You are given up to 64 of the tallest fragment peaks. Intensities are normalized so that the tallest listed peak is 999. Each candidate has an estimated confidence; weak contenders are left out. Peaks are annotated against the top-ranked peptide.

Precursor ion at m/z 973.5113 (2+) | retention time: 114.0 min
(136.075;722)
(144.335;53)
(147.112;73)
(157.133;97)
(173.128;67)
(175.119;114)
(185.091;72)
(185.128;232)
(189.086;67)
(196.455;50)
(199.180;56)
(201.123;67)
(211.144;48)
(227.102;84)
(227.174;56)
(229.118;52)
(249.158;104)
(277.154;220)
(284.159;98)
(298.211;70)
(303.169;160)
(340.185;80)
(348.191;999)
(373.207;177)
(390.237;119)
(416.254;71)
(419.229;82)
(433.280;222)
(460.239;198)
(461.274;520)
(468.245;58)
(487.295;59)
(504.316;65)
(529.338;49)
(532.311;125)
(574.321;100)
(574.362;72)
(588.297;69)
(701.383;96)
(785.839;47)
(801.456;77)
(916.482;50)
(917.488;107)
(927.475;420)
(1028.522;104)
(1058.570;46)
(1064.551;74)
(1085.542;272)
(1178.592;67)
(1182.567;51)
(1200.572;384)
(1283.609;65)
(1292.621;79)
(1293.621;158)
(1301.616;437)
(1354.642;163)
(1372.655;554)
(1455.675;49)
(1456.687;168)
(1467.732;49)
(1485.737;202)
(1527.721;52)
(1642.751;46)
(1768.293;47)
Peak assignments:
m/z 147.112: y1
m/z 373.207: y3
m/z 460.239: y4
m/z 588.297: y5
m/z 701.383: y6
m/z 927.475: y8
m/z 1028.522: y9
m/z 1085.542: y10
m/z 1200.572: y11
m/z 1301.616: y12
m/z 1372.655: y13
m/z 1485.737: y14
m/z 185.128: b2
m/z 348.191: b3
m/z 461.274: b4
m/z 574.362: b5
m/z 1182.567: y11-H2O
m/z 1283.609: y12-H2O
m/z 1354.642: y13-H2O
m/z 1467.732: y14-H2O
m/z 157.133: a2
m/z 433.280: a4
m/z 185.091: int(SP)
m/z 199.180: int(LI-CO)
m/z 227.102: int(PE)
m/z 227.174: int(LI)
m/z 249.158: int(LY-CO)
m/z 277.154: int(LY)
m/z 298.211: int(LIA)
m/z 340.185: int(PEL)
m/z 390.237: int(LYL)
m/z 468.245: int(PELQ)
m/z 136.075: imm(Y)
Rank 1: ALYLIATN[+0.9840]GTPELQSPEK
Match probability: 0.99
Mods: deamidation on N8; Chemical formula: C87H140N20O30; Mass error: +1.9 ppm; Explained intensity: 75%; Backbone bonds with an ion: 14 of 17; Source protein: non-specific serine/threonine protein kinase (PAK2, A0A671VCP9); Organism: Sparus aurata; Precursor neutral mass: 1945.008 Da; Residues the ladder does not order: A1-L2, P11-E12, P16-E17

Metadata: Sample from Sparus aurata. Recorded for this sample: material: skin mucus; treatment: hypoxia. The proteins were cleaved with trypsin. Note that the instrument was Q Exactive.